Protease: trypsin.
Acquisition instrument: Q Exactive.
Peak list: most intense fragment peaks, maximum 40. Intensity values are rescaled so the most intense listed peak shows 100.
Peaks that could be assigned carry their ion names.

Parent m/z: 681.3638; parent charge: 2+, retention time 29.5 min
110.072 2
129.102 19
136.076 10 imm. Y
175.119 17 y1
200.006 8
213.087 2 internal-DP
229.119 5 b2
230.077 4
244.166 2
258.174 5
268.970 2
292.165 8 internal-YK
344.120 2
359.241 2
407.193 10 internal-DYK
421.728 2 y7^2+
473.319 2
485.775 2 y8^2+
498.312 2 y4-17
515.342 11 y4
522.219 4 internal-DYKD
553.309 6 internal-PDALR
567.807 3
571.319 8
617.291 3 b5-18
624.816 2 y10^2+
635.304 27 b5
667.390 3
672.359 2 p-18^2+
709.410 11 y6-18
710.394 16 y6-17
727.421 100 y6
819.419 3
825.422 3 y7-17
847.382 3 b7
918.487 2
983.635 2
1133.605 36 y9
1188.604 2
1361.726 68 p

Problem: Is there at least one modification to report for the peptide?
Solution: No, none to report.

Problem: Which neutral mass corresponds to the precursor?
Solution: Multiplying (m/z − 1.00728) by 2 gives a neutral mass of 1360.713 Da.

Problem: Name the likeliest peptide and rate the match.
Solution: IDYKDPDALRR
Certainty: almost certain

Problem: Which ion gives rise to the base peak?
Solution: The annotation at m/z 727.421 is y6, which stands for the last 6 residues (PDALRR), charge 1+.

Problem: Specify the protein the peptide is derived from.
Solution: Small ribosomal subunit protein bS18 (rpsR, A0A0B7GW71, Treponema phagedenis), residues 49 to 59.

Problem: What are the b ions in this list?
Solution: b2, b5 and b7.